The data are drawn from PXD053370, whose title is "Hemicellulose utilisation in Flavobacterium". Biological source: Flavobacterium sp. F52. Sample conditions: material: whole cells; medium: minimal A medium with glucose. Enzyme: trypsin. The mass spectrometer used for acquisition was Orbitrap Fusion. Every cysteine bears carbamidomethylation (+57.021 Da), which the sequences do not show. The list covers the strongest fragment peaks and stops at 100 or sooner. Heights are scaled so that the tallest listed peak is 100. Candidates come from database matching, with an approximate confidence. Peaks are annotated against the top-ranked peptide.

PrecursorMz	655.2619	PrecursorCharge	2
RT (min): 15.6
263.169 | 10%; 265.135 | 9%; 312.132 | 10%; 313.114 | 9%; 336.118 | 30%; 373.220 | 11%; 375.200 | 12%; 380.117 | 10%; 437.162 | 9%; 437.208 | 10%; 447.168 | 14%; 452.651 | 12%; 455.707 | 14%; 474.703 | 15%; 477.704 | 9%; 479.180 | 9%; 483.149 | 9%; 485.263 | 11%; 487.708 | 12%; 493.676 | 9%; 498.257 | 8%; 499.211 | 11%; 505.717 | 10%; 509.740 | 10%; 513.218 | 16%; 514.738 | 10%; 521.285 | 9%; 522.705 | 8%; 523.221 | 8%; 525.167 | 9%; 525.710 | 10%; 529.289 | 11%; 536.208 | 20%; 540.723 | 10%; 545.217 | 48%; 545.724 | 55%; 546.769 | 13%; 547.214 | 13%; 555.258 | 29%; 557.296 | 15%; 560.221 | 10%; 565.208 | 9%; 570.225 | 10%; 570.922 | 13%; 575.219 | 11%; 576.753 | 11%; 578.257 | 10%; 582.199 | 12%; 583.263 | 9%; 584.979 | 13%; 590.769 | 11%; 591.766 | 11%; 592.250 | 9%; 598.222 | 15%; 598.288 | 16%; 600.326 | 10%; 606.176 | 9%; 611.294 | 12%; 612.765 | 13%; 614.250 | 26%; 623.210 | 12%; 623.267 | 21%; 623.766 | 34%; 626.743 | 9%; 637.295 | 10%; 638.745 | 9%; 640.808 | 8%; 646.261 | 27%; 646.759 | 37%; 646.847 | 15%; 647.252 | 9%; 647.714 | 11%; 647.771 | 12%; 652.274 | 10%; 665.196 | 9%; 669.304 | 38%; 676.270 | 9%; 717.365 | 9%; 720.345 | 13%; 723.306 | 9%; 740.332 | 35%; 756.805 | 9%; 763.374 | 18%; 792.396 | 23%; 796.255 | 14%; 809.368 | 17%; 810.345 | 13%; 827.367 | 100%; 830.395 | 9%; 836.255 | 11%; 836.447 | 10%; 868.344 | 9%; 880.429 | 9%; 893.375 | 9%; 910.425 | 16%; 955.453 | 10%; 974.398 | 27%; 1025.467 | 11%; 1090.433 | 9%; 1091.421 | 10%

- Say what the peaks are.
  - y7, 827.367
- y9^2+, 545.217
- y5, 669.304
- prec-NH3^2+, 646.759
- y6, 740.332
- b3, 336.118
- y4, 555.258
- prec-H2O^2+, 646.261
- y8, 974.398
- y9-H2O^2+, 536.208
- y7-CH4SO, 763.374
- y7-H2O, 809.368
- y9-CH4SO^2+, 513.218
- y8-CH4SO^2+, 455.707
- y7-NH3, 810.345
- y8^2+, 487.708
- b6-H2O, 623.210
- y5-NH3, 652.274
- b4, 483.149
- y10^2+, 626.743
- y6-NH3, 723.306

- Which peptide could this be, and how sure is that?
  GYDM(ox)SANNM(ox)FK 0.99